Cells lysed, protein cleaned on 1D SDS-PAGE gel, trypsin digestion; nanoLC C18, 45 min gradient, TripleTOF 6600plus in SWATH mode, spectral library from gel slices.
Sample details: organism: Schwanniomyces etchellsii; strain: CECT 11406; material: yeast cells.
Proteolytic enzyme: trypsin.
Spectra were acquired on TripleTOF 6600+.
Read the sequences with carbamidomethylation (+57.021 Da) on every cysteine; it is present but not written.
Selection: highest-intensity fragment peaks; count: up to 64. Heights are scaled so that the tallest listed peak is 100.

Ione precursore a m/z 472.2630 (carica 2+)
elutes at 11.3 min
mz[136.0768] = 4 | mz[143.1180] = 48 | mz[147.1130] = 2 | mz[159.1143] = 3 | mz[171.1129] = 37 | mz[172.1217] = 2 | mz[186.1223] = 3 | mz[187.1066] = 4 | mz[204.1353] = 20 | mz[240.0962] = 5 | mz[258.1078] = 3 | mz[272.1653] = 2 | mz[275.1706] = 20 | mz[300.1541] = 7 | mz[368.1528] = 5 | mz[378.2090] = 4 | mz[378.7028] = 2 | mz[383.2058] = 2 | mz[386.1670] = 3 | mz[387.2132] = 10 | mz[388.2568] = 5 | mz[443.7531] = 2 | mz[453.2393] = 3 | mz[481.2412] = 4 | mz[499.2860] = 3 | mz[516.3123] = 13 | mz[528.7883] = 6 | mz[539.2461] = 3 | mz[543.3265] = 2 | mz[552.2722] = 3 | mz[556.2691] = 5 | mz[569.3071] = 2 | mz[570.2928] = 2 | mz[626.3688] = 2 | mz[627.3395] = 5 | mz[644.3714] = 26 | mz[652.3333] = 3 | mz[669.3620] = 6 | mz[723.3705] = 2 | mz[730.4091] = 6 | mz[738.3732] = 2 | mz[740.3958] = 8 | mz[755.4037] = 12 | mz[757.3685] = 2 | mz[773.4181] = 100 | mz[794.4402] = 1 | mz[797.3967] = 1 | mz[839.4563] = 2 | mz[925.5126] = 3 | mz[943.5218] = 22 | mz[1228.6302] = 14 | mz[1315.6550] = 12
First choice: GIEQQIAGK - 0.99
Calculated mass: 942.5134 Da
Precursor error: -2.1 ppm
Share of listed intensity explained: 82%
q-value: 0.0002
Stretches of unproven order: none
Ion assignments: 143.1180: a2+, 147.1130: y1+, 171.1129: b2+, 186.1223: y2-H2O+, 187.1066: y2-NH3+, 204.1353: y2+, 240.0962: int. EQ-H2O, 258.1078: int. EQ, 272.1653: a3+, 275.1706: y3+, 300.1541: b3+, 378.2090: y7-H2O++, 378.7028: y7-NH3++, 386.1670: int. EQQ, 387.2132: y7++, 388.2568: y4+, 443.7531: y8++, 499.2860: y5-NH3+, 516.3123: y5+, 539.2461: b5-NH3+, 556.2691: b5+, 627.3395: y6-NH3+, 644.3714: y6+, 652.3333: b6-NH3+, 669.3620: b6+, 723.3705: b7-NH3+, 740.3958: b7+, 755.4037: y7-H2O+, 773.4181: y7+, 943.5218: prec+